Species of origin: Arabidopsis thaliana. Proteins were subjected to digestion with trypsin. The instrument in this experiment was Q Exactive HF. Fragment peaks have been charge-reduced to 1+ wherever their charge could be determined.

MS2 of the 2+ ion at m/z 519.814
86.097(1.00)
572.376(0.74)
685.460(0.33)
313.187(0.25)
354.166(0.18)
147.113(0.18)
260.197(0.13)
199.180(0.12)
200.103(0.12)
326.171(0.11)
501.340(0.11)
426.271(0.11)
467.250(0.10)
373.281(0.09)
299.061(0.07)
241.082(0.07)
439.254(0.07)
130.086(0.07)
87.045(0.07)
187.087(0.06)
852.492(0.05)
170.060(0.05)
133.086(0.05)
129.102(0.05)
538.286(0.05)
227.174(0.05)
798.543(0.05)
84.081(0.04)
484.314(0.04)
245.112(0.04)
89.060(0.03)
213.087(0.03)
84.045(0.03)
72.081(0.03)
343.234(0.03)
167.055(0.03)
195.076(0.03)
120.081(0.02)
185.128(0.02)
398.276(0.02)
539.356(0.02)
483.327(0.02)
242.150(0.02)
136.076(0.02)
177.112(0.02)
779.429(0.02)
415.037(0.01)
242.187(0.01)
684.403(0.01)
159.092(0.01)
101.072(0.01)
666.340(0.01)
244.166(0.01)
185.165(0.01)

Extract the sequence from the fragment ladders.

Precursor: m/z 519.814; charge: 2+; neutral mass: 1037.613 Da.

Start at 19.018 (water plus a proton) and follow the y series from the C-terminus:
y1 147.113: +128.095 = K
y2 260.197: +113.084 = L/I
y3 373.281: +113.084 = L/I
y4 501.340: +128.059 = Q
y5 572.376: +71.036 = A
y6 685.460: +113.084 = L/I
y7 798.543: +113.083 = L/I
Step from the last y ion to MH+: 240.08 = residues not identified by this step

Reading from the N-terminal end, the b series starts at a proton (1.007):
b(n) 241.082: +240.075 = residues not identified by this step
b(n) 354.166: +113.084 = L/I
b(n) 467.250: +113.084 = L/I
b(n) 538.286: +71.036 = A
b(n) 666.340: +128.054 = Q
b(n) 779.429: +113.089 = L/I
Going from the last b ion to the whole peptide (MH+ minus water): 241.18 = possibly K + L/I

Result: <gap 240.075>LLAQLLK, incomplete where a mass is shown. Read L as L or I.

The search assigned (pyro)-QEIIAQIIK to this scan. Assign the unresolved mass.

(pyro)-QE accounts for the 240.075 gap (calc. 240.075).
Calculated mass 1037.612 Da; observed 1037.613 Da.

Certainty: confident, 99%
Peak assignments: 147.113 = y1; 260.197 = y2; 373.281 = y3; 501.340 = y4; 572.376 = y5; 685.460 = y6; 343.234 = y6++; 798.543 = y7; 241.082 = b2; 354.166 = b3; 467.250 = b4; 538.286 = b5; 666.340 = b6; 779.429 = b7; 129.102 = y1-H2O; 130.086 = y1-NH3; 242.187 = y2-H2O; 483.327 = y4-H2O; 484.314 = y4-NH3; 84.045 = a1; 213.087 = a2; 326.171 = a3; 439.254 = a4; 185.128 = internal IA; 199.180 = internal II-CO; 200.103 = internal AQ; 227.174 = internal II; 242.150 = internal QI; 313.187 = internal IAQ; 426.271 = internal IIAQ; 84.081 = imm(K-NH3); 86.097 = imm(L/I); 101.072 = imm(Q)